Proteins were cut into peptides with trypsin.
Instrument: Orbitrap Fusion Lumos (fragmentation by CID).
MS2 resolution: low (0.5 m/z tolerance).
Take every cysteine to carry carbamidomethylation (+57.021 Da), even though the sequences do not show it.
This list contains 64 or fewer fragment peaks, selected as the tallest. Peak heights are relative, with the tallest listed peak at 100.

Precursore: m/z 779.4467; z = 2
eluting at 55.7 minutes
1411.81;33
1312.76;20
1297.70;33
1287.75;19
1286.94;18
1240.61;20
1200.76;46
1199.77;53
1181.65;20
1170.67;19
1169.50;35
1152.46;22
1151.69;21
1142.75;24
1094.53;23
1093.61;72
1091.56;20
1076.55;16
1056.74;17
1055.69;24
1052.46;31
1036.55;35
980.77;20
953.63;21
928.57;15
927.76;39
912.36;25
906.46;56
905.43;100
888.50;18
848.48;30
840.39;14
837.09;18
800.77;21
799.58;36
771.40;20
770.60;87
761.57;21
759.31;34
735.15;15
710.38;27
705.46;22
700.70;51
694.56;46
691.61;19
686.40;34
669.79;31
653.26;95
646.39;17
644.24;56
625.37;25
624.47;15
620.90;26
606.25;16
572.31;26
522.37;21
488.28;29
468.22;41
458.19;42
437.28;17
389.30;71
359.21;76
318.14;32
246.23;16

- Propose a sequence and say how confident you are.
  ASLSGSQQVELVLVK
Confidence: firm, 99%

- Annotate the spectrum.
  - 770.60: parent-H2O++
- 359.21: y3 or b4
- 644.24: y12++
- 1199.77: y11
- 700.70: y13++ or y6
- 1200.76: y11 M+1
- 458.19: y4
- 927.76: y8
- 799.58: y7
- 759.31: b8
- 1411.81: b14
- 1142.75: y10
- 1055.69: y9
- 800.77: y7 M+1
- 1181.65: b12-H2O or y11-H2O
- 1312.76: b13
- 691.61: y13-H2O++
- 1286.94: y12
- 1056.74: y9 M+1
- 246.23: y2
- 735.15: y14-H2O++
- 928.57: y8 M+1
- 840.39: b9-H2O

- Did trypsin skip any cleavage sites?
  No missed sites.

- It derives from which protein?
  Tetratricopeptide repeat protein (L860_03310, A0A9X5LU48), residues 251 to 265; the same sequence is also encoded elsewhere (other genes: 2).

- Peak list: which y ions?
  y2, y4, y7, y8, y9, y10, y11 and y12.

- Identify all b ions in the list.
  b8, b13 and b14.